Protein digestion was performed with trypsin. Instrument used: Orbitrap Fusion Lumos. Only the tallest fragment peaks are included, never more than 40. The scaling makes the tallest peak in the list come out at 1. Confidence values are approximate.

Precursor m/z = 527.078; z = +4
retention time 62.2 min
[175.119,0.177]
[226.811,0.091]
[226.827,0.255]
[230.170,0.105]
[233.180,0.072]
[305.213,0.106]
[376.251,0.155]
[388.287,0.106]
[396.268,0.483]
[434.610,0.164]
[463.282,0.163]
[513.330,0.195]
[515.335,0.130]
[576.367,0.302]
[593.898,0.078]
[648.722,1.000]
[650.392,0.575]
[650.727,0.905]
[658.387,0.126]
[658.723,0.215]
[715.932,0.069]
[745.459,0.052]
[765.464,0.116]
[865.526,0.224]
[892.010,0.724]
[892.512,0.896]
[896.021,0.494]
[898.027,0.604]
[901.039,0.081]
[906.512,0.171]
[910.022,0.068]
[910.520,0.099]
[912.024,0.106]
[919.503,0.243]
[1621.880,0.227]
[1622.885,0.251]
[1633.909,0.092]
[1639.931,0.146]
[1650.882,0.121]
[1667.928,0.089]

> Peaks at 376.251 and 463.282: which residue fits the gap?
Difference 87.031, in line with serine (S) (residue mass 87.032).

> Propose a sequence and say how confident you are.
#1 (tmtpro)-ASLVEDFK(tmtpro)K(tmtpro)R, probability 0.99

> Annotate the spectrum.
y4^3+ 396.268; b3 576.367; b6 919.503; y9^2+ 865.526; y1 175.119; y5^3+ 434.610; b2 463.282; b1 376.251; y7^2+ 765.464; cleaved tag 305.213; y4^2+ 593.898; y6^2+ 715.932